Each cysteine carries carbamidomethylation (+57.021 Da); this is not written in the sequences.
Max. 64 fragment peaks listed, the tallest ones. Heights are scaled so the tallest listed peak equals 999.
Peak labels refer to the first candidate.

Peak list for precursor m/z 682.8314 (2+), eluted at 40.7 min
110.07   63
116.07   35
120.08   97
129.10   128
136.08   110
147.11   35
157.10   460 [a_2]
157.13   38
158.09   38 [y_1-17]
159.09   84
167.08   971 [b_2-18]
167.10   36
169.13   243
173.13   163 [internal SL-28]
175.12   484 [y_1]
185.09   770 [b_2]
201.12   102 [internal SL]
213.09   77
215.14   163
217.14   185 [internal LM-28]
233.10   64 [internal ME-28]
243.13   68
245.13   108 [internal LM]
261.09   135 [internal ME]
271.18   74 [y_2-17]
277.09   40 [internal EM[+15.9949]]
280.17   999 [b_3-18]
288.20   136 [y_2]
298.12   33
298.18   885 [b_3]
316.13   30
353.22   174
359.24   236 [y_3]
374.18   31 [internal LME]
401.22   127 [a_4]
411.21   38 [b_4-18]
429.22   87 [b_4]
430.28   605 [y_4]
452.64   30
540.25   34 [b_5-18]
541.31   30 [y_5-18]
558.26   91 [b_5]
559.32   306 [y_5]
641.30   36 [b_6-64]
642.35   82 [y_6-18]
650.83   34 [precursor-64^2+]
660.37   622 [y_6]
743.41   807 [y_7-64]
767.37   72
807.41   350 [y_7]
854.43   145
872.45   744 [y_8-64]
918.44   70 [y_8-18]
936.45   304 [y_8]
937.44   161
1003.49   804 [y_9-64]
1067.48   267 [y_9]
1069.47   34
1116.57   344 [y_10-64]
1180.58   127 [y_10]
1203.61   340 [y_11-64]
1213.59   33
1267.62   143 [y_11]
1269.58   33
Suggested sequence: PSLMEM[+15.9949]TEAALR (confidence 99%)
PTMs: oxidation on M6
Bonds covered: 11 of 11
Measured neutral mass: 1363.648 Da

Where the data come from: The biological source of the sample is Homo sapiens. The method of fragmentation was HCD.